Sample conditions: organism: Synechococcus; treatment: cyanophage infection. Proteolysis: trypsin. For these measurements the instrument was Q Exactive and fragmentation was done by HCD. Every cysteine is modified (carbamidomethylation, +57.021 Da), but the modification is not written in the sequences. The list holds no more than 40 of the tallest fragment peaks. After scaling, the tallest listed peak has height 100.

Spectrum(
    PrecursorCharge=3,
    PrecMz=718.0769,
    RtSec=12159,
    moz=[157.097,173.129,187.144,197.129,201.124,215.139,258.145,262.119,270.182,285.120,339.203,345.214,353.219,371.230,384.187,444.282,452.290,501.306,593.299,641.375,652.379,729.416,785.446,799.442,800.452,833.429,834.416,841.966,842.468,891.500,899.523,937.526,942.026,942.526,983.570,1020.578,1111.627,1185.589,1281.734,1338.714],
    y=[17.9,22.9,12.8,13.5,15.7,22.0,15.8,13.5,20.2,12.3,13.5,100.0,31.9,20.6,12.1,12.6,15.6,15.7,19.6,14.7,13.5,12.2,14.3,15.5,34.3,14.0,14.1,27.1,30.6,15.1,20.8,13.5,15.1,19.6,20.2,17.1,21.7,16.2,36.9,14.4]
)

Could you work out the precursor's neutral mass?
The m/z less the proton mass (1.00728), all multiplied by 3, is 2151.209 Da.

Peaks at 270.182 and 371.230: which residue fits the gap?
The gap amounts to 101.048; the matching residue is threonine (T) at residue mass 101.048.

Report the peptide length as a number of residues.
Residues: 21.

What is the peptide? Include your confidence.
GVITVNSTVGLQALFHAVPTK (confidence 0.99)

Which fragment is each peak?
157.097 -> b2, 173.129 -> TV-CO internal, 187.144 -> IT-CO internal, 197.129 -> VP internal, 201.124 -> TV internal, 215.139 -> IT internal, 258.145 -> TVG internal, 270.182 -> b3, 345.214 -> y3, 353.219 -> b4-H2O, 371.230 -> b4, 444.282 -> y4, 452.290 -> b5-H2O, 641.375 -> y12++, 652.379 -> y6, 799.442 -> y7, 841.966 -> y16++, 842.468 -> y16++ M+1, 891.500 -> y17++, 942.026 -> y18++, 942.526 -> y18++ M+1, 983.570 -> y9, 1111.627 -> y10, 1281.734 -> y12

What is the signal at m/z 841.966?
The peak at m/z 841.966 comes from y16++, that is, the last 16 residues (NSTVGLQALFHAVPTK), charge 2+.

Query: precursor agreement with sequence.
The mass error is +1.7 ppm, as the calculated m/z is 718.0757.